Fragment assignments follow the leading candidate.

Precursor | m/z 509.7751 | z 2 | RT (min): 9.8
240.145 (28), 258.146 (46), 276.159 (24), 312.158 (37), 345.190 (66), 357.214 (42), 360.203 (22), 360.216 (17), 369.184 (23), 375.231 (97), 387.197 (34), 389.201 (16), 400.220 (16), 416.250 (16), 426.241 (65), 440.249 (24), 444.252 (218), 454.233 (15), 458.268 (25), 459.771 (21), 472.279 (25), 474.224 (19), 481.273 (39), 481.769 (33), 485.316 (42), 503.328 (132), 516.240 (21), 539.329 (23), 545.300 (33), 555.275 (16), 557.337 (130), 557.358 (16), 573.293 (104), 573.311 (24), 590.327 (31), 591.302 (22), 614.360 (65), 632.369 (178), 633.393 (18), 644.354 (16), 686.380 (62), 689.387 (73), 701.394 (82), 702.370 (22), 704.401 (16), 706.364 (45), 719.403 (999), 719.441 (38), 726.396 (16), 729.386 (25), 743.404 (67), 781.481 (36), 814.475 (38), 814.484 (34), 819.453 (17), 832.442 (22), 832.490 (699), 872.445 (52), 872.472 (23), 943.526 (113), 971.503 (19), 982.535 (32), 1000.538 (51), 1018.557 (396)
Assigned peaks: 276.159: y2, 375.231: y3, 503.328: y4, 632.369: y5, 719.403: y6, 360.203: y6^2+, 832.490: y7, 481.273: y8^2+, 387.197: b4, 516.240: b5, 743.404: b7, 872.445: b8, 258.146: y2-H2O, 357.214: y3-H2O, 485.316: y4-H2O, 614.360: y5-H2O, 701.394: y6-H2O, 702.370: y6-NH3, 814.475: y7-H2O, 943.526: y8-H2O, 369.184: b4-H2O, 1018.557: p, 444.252: SEKV internal, 458.268: ISEK internal
Interpretation: GEISEKVEK (99%)
Monoisotopic mass: 1017.5342 Da
Error: +1.4 ppm
Intensity explained: 72%
Cleavages seen: 8 of 8
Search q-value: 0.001
Observed mass: 1017.536 Da
Order taken from the database: none

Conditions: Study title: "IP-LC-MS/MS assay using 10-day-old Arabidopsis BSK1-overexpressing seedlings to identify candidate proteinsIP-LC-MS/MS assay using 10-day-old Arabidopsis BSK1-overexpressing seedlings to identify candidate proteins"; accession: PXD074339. The sample was prepared from Arabidopsis thaliana. Sample details: material: seedlings; time: 10 days; extract: anti-GFP immunoprecipitation. The peptides result from digestion with trypsin. MS instrument: timsTOF Pro | fragmentation: CID.